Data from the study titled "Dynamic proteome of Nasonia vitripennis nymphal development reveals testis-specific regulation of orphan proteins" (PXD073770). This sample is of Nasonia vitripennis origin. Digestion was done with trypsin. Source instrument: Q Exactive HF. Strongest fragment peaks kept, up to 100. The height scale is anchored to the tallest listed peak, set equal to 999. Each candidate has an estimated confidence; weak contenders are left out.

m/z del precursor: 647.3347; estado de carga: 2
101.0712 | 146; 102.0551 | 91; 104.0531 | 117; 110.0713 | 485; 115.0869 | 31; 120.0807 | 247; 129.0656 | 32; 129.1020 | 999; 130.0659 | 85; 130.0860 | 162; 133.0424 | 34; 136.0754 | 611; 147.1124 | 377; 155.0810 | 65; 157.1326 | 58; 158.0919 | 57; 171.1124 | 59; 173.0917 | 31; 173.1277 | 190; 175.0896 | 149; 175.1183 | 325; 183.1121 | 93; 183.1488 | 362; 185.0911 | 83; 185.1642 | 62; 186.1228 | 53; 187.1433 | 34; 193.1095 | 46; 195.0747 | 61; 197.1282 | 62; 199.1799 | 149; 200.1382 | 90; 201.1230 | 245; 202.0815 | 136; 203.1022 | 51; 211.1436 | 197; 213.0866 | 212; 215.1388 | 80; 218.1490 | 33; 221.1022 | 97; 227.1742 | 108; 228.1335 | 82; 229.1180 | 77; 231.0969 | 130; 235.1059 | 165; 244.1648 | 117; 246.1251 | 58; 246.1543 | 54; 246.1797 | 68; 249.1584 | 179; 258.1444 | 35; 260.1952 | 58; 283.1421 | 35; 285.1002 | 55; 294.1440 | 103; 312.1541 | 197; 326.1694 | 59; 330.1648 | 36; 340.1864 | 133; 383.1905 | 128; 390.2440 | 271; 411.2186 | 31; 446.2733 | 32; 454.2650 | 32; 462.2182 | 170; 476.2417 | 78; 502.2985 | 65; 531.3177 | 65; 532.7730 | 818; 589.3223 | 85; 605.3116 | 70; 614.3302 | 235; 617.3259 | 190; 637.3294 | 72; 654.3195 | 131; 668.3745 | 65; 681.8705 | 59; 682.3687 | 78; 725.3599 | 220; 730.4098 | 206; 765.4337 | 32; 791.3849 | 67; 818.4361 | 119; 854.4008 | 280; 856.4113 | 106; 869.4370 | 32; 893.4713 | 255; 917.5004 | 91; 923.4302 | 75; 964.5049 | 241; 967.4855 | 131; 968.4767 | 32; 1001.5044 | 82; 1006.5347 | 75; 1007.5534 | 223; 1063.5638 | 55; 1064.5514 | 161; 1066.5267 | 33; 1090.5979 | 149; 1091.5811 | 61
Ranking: {"ETVAYIDQNLK": "90%"}
Modified residues: none | Monoisotopic mass: 1292.6612 Da | Error: -4.9 ppm | Share of listed intensity explained: 31% | Bonds covered: 8 of 10 | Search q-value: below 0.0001 | From protein: glutamine--tRNA ligase (100123765, A0A7M7G9U5) | Location: 720-730 | Species: Nasonia vitripennis | Neutral mass: 1292.655 Da
Annotated peaks: y1-H2O at 129.1020 | immonium Y at 136.0754 | y1 at 147.1124 | y7 at 893.4713 | y8 at 964.5049 | b2-H2O at 213.0866 | y6 at 730.4098 | b3-H2O at 312.1541 | y5 at 617.3259 | y1-NH3 at 130.0860 | immonium Q at 101.0712 | b2 at 231.0969 | b4-H2O at 383.1905 | a1 at 102.0551 | y4 at 502.2985 | y2 at 260.1952 | y9 at 1063.5638 | a2 at 203.1022 | b3 at 330.1648